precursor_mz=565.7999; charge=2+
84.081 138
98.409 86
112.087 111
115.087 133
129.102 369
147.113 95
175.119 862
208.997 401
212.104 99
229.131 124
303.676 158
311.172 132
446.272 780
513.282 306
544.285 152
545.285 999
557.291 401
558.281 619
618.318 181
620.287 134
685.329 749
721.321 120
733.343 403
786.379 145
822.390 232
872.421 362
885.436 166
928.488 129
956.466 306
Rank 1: AAVRDGDTVAR [99%]
Monoisotopic mass: 1129.5840 Da; Mass error: +1.1 ppm; Matched intensity: 58%; Bonds covered: 6 of 10; Observed mass: 1129.585 Da; Residues the ladder does not order: A1-R4, G6-D7
Identified fragments:
| m/z | ion |
|---|---|
| 175.119 | y1 |
| 446.272 | y4 |
| 618.318 | y6 |
| 733.343 | y7 |
| 513.282 | b5 |
| 685.329 | b7 |
| 786.379 | b8 |
| 885.436 | b9 |
| 956.466 | b10 |
| 229.131 | y2-NH3 |
| 872.421 | y8-NH3 |
| 115.087 | a2 |
| 928.488 | a10 |
| 557.291 | precursor-NH3^2 |
| 112.087 | immonium R-NH3 |

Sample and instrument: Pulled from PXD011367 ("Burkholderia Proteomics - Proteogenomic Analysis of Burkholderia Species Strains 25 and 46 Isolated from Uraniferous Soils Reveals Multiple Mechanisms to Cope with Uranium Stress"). The sample derives from Burkholderia sp. H5.7(2011). Conditions of this sample: strain: SRS-46; genome: SAMN08567954; material: cells; treatment: uranyl nitrate; dose: 1000 µM uranium; time: 1 day; medium: 4 M medium with 0.04% yeast extract. Protease for the digest: trypsin. Instrument = Q Exactive.